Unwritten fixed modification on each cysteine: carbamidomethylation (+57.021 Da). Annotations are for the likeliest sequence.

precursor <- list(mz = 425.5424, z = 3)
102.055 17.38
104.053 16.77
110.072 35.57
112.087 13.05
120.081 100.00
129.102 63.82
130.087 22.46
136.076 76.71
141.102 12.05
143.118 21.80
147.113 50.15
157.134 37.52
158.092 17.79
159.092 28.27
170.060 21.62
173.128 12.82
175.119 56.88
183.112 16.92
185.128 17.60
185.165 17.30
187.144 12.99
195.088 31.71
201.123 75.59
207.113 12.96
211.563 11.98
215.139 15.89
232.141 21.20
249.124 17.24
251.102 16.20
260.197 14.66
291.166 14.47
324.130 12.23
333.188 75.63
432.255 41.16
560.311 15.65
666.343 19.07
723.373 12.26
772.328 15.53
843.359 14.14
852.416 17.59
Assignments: E immonium (102.055) | H immonium (110.072) | R-17 immonium (112.087) | Y immonium (136.076) | y1-17 (158.092) | y1 (175.119) | internal GH (195.088) | a2 (201.123) | y2 (232.141) | internal GHE (324.130) | y3 (333.188) | y4 (432.255) | y6 (560.311) | y7 (723.373) | b7 (772.328) | b8 (843.359) | y8 (852.416)
Sequences that fit:
  DLGHEYGAVTGR (very high)
Molecular formula: C54H83N17O19
Monoisotopic mass: 1273.6051 Da
Share of listed intensity explained: 49%
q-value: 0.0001
Neutral mass: 1273.605 Da

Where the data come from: Recorded for this sample: organism: human gut metagenome; material: feces; clinical group: healthy; extract: protein fraction from sequential DNA/RNA/protein extraction, in-gel tryptic digest. Proteolytic enzyme: trypsin. Acquired on Q Exactive HF.